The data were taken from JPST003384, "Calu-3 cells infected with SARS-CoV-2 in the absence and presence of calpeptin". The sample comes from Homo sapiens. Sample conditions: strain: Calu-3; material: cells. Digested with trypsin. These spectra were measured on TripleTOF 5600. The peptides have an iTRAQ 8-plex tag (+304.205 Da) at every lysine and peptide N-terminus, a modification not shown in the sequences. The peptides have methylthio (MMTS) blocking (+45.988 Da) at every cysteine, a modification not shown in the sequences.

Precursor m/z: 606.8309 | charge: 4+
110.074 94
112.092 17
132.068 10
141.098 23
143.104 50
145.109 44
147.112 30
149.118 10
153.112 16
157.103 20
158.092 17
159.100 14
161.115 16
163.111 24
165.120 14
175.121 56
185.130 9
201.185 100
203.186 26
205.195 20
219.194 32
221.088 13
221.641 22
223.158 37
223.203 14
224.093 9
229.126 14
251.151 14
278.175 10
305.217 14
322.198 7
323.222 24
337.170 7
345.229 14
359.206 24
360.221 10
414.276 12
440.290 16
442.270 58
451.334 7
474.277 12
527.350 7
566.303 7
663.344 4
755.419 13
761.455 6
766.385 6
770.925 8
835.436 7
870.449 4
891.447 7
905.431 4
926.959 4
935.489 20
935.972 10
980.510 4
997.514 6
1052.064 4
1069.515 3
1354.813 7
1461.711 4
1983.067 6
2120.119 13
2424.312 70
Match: HIAEEADRKYEEVAR - 99%
Modified residues: only the fixed ones
Precursor mass error: -3.0 ppm
Share of listed intensity explained: 35%
Bond coverage: 8 of 14
Order taken from the database: A3-E4, A6-K9, Y10-E11, V13-A14
Peaks accounted for: 110.07 -> imm. H; 158.09 -> y1-NH3; 175.12 -> y1; 221.64 -> b1^2; 229.13 -> y2-NH3; 345.23 -> y3; 414.28 -> a1; 442.27 -> b1; 474.28 -> y4; 766.39 -> y6; 770.93 -> y10^2; 835.44 -> y11^2; 891.45 -> y12-NH3^2; 926.96 -> y13-NH3^2; 935.49 -> y13^2; 1983.07 -> y14; 2424.31 -> parent